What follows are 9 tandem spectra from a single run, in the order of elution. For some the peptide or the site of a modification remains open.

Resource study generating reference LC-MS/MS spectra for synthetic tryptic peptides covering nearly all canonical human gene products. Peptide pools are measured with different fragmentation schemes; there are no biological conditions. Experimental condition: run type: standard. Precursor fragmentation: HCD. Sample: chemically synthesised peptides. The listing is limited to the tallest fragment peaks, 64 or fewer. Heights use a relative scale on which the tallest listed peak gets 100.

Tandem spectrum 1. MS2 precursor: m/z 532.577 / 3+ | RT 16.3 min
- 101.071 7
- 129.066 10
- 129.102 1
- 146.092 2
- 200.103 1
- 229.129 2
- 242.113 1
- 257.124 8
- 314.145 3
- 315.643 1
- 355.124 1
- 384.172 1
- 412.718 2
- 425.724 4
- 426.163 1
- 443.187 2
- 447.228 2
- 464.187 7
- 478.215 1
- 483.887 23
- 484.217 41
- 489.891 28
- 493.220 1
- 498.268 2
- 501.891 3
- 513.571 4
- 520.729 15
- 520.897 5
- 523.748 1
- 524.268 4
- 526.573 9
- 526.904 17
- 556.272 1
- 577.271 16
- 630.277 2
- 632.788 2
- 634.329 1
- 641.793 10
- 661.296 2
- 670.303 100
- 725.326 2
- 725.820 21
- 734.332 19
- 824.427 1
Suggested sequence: GAQGEILC[Carbamidomethyl]HHC[Carbamidomethyl]TGR (almost certain, 99%)
Calculated monoisotopic mass: 1594.7093 Da; Order not shown by the fragments: C11-R14
Fragment annotation: a(2) 101.071; b(2) 129.066; internal-AQ 200.103; a(3) 229.129; b(3) 257.124; b(4) 314.145; y(5)^2 315.643; y(6)^2 384.172; b(5)-17 426.163; b(5) 443.187; y(7)^2 464.187; y(12)^3 489.891; y(4) 493.220; y(13)^3 513.571; y(8)^2 520.729; internal-ILC[Carbamidomethyl]H 524.268; precursor-18^3 526.573; precursor-17^3 526.904; b(6) 556.272; y(9)^2 577.271; y(5) 630.277; y(10)-18^2 632.788; y(10)^2 641.793; y(11)-18^2 661.296; y(11)^2 670.303; y(12)-18^2 725.326; y(12)-17^2 725.820; y(12)^2 734.332

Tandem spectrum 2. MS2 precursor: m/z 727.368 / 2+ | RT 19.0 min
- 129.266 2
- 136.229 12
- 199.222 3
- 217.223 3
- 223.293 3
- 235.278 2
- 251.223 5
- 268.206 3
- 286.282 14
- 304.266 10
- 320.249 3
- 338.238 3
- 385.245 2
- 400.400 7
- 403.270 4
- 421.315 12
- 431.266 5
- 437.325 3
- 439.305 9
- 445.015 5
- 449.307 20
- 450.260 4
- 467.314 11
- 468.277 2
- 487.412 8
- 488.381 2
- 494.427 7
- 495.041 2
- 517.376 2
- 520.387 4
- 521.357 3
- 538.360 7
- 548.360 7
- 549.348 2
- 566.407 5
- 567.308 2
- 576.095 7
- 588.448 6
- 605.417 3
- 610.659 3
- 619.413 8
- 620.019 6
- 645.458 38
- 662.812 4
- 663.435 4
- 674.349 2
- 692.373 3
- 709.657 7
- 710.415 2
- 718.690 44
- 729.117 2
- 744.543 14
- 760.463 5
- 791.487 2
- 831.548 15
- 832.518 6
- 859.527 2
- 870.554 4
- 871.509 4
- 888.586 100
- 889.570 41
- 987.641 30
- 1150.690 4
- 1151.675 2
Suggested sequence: ESSYVGSVGTSPRK (about even, 60%)
Fragment annotation: y(11)-17^2 567.308

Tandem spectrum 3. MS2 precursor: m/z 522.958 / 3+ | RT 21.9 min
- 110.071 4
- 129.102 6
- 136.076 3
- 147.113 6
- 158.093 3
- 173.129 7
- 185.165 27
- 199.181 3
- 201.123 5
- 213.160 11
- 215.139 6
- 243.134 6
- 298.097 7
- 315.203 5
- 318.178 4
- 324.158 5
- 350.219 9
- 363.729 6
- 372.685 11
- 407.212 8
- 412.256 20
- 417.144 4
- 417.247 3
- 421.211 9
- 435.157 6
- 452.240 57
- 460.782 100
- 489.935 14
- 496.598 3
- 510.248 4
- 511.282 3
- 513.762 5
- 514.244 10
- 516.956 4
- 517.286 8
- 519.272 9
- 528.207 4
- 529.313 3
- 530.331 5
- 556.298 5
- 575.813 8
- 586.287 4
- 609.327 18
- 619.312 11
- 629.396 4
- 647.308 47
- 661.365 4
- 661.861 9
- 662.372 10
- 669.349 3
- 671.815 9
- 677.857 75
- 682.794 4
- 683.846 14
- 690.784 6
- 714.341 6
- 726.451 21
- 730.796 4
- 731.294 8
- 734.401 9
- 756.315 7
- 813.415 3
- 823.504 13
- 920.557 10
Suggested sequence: VIHC[Carbamidomethyl]HPPPVIVNGK (almost certain, 99%)
Calculated monoisotopic mass: 1565.8501 Da; Order not shown by the fragments: N12-G13
Fragment annotation: imm. H 110.071; y(1)-18 129.102; y(1) 147.113; a(2) 185.165; b(2) 213.160; internal-HC[Carbamidomethyl] 298.097; y(6)^2 315.203; y(3) 318.178; b(5)^2 324.158; b(3) 350.219; y(7)^2 363.729; b(6)^2 372.685; y(8)^2 412.256; y(4) 417.247; b(7)^2 421.211; internal-HC[Carbamidomethyl]H 435.157; y(12)^3 452.240; y(9)^2 460.782; y(13)^3 489.935; b(4) 510.248; precursor-18^3 516.956; precursor-17^3 517.286; b(9)^2 519.272; y(10)^2 529.313; y(5) 530.331; b(10)^2 575.813; y(11)^2 609.327; a(5) 619.312; y(6) 629.396; b(5) 647.308; y(12)-17^2 669.349; y(12)^2 677.857; y(7) 726.451; y(13)^2 734.401; y(8) 823.504; y(9) 920.557

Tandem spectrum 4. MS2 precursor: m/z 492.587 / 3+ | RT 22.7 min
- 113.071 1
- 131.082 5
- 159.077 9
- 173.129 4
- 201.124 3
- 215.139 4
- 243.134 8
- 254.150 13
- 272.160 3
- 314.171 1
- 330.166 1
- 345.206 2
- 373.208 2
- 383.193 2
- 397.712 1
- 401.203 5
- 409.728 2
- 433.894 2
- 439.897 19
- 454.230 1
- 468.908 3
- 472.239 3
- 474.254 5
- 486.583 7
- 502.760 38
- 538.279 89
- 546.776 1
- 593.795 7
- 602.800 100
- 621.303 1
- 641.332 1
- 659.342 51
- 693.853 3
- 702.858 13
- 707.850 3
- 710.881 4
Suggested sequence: ASLEAGEELRGSTR (almost certain, 99%)
Calculated monoisotopic mass: 1474.7376 Da; Order not shown by the fragments: L9-R14
Fragment annotation: a(2) 131.082; b(2) 159.077; internal-SL-28 173.129; internal-SL 201.124; internal-LE-28 215.139; internal-LE 243.134; b(3)-18 254.150; b(3) 272.160; internal-LEA 314.171; internal-SLE 330.166; y(6)^2 345.206; a(4) 373.208; b(4)-18 383.193; b(4) 401.203; y(7)^2 409.728; y(12)^3 439.897; b(5)-18 454.230; y(13)^3 468.908; b(5) 472.239; y(8)^2 474.254; precursor-18^3 486.583; y(9)^2 502.760; y(10)^2 538.279; y(11)-18^2 593.795; y(11)^2 602.800; y(12)^2 659.342; y(13)-18^2 693.853; y(13)^2 702.858

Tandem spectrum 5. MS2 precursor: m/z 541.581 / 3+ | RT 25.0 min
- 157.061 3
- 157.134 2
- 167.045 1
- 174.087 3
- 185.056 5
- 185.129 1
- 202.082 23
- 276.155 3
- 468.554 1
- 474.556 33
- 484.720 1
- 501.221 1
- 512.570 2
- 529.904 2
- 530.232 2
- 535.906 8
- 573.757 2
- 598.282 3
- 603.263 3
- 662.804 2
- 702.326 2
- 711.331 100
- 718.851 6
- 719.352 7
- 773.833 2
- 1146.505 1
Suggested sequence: SNPENLDHLPDDEK (highly likely, 90%)
Calculated monoisotopic mass: 1621.7220 Da; Order not shown by the fragments: N5-L6, D7-L9, P10-D12, E13-K14
Fragment annotation: a(2) 174.087; b(2)-17 185.056; b(2) 202.082; y(2) 276.155; y(12)^3 474.556; y(8)^2 484.720; y(13)^3 512.570; precursor-17^3 535.906; y(10)^2 598.282; y(5) 603.263; y(11)^2 662.804; y(12)-18^2 702.326; y(12)^2 711.331

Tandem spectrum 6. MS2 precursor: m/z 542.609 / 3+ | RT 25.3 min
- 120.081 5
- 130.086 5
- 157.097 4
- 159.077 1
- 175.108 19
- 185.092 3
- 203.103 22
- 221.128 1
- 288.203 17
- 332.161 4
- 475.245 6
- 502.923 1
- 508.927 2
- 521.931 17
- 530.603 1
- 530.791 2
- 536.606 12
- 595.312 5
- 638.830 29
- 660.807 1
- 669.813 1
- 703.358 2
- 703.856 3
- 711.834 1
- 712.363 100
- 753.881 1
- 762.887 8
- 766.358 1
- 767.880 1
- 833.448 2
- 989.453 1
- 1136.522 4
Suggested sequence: TTFSENLSSKQDIR (almost certain, 99%)
Calculated monoisotopic mass: 1624.8057 Da; Order not shown by the fragments: N6-L7, S8-D12, I13-R14
Fragment annotation: imm. F 120.081; a(2) 175.108; b(2)-18 185.092; b(2) 203.103; y(2) 288.203; b(3)-18 332.161; y(12)^3 475.245; y(13)^3 508.927; y(9)^2 530.791; precursor-18^3 536.606; y(10)^2 595.312; y(11)^2 638.830; b(12)-18^2 660.807; b(12)^2 669.813; y(12)-18^2 703.358; y(12)-17^2 703.856; y(12)^2 712.363; y(13)-18^2 753.881; y(13)^2 762.887; y(7) 833.448

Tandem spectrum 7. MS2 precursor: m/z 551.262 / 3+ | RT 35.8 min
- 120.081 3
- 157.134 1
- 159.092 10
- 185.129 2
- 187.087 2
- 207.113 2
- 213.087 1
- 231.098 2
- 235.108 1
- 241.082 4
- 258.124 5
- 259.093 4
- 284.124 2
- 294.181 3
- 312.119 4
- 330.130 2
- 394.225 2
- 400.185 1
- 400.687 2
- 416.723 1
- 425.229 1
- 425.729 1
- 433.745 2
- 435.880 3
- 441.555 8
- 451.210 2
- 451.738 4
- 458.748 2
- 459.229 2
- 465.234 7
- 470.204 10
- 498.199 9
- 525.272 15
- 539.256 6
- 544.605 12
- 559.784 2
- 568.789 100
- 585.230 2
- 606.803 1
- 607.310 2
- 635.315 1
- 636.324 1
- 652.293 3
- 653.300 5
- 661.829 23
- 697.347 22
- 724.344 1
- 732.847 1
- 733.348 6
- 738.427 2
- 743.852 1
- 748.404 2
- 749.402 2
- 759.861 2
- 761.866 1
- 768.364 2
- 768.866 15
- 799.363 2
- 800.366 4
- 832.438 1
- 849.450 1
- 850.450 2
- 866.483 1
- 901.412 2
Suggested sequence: EEAWSFDGALENKR (almost certain, 99%)
Calculated monoisotopic mass: 1650.7638 Da; Order not shown by the fragments: G8-R14
Fragment annotation: imm. F 120.081; imm. W 159.092; internal-SF-28 207.113; a(2) 231.098; internal-SF 235.108; b(2)-18 241.082; internal-AW 258.124; b(2) 259.093; b(3)-18 312.119; b(3) 330.130; y(7)^2 394.225; y(11)^3 441.555; y(8)^2 451.738; y(12)^3 465.234; b(4)-18 498.199; y(9)^2 525.272; y(10)-18^2 559.784; y(10)^2 568.789; b(5)-18 585.230; y(11)^2 661.829; y(12)^2 697.347; y(13)^2 761.866
Likely interfering peptide: IADHPTLTFNEDFK, 3+, precursor 549.94. Ions: b(2) 185.129; y(2) 294.181; b(6) 635.315; y(5) 652.293; b(7) 748.404; y(6) 799.363; b(8) 849.450

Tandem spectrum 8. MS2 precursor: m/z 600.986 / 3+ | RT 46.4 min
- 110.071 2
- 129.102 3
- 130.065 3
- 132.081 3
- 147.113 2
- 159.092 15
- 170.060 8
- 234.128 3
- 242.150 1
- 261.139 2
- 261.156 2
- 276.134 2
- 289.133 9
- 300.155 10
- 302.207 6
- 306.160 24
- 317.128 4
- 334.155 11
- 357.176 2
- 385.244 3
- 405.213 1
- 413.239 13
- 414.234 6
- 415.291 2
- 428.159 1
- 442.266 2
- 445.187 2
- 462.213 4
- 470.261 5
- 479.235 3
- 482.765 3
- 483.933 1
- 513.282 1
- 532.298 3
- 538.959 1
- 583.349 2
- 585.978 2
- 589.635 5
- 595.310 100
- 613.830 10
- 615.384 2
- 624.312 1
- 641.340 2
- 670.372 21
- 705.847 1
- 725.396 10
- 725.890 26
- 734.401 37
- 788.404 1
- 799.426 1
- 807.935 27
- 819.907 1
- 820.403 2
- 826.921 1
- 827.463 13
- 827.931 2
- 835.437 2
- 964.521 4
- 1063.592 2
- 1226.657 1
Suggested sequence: WFQLYVHPDLQLNK (almost certain, 99%)
Calculated monoisotopic mass: 1799.9359 Da; Order not shown by the fragments: P8-D9, L10-L12
Fragment annotation: imm. H 110.071; y(1)-18 129.102; y(1) 147.113; imm. W 159.092; internal-QL 242.150; y(2) 261.156; internal-FQ 276.134; a(2) 306.160; b(2) 334.155; internal-DLQ 357.176; internal-QLY 405.213; y(7)^2 414.234; b(3)-17 445.187; b(3) 462.213; internal-DLQL 470.261; b(7)-17^2 479.235; y(8)^2 482.765; internal-LYVH 513.282; y(9)^2 532.298; y(13)^3 538.959; precursor-17^3 595.310; y(10)^2 613.830; y(5) 615.384; y(11)^2 670.372; b(11)-17^2 705.847; y(12)-18^2 725.396; y(12)-17^2 725.890; y(12)^2 734.401; y(13)-17^2 799.426; y(13)^2 807.935; b(6)-17 820.403; y(7) 827.463; y(8) 964.521; y(9) 1063.592; y(10) 1226.657

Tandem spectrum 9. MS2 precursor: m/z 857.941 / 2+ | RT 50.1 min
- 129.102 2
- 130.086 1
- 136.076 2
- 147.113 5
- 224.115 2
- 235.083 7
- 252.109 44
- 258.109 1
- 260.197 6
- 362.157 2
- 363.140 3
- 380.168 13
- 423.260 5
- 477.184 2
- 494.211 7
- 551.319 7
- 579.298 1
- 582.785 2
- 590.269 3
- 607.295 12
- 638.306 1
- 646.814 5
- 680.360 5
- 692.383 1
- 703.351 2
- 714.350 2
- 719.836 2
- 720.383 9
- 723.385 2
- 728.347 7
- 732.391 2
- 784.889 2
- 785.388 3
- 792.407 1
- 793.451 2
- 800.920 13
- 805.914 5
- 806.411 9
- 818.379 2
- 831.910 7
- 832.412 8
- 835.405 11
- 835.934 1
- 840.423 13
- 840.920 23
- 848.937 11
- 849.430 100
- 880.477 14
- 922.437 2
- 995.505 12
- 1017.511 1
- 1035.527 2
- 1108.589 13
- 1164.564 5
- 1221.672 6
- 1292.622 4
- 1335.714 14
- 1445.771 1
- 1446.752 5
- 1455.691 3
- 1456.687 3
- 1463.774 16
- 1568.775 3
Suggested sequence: NHQNLLDSLEQYIK (almost certain, 99%)
Calculated monoisotopic mass: 1713.8686 Da; Order not shown by the fragments: none
Fragment annotation: y(1)-18 129.102; y(1)-17 130.086; imm. Y 136.076; y(1) 147.113; a(2) 224.115; b(2)-17 235.083; b(2) 252.109; internal-EQ 258.109; y(2) 260.197; b(3)-18 362.157; b(3)-17 363.140; b(3) 380.168; y(3) 423.260; b(4)-17 477.184; b(4) 494.211; y(4) 551.319; a(5) 579.298; b(10)^2 582.785; b(5)-17 590.269; b(5) 607.295; b(11)-17^2 638.306; b(11)^2 646.814; y(5) 680.360; a(6) 692.383; b(6)-17 703.351; b(12)-17^2 719.836; b(6) 720.383; y(12)-18^2 723.385; b(12)^2 728.347; y(12)^2 732.391; b(13)^2 784.889; b(13)^2 isotope 785.388; y(13)-17^2 792.407; y(6) 793.451; y(13)^2 800.920; b(7)-17 818.379; b(7) 835.405; precursor-18^2 848.937; precursor-17^2 849.430; y(7) 880.477; b(8) 922.437; y(8) 995.505; b(9)-18 1017.511; b(9) 1035.527; y(9) 1108.589; b(10) 1164.564; y(10) 1221.672; b(11) 1292.622; y(11) 1335.714; y(12)-18 1445.771; y(12)-17 1446.752; b(12) 1455.691; b(12) isotope 1456.687; y(12) 1463.774; b(13) 1568.775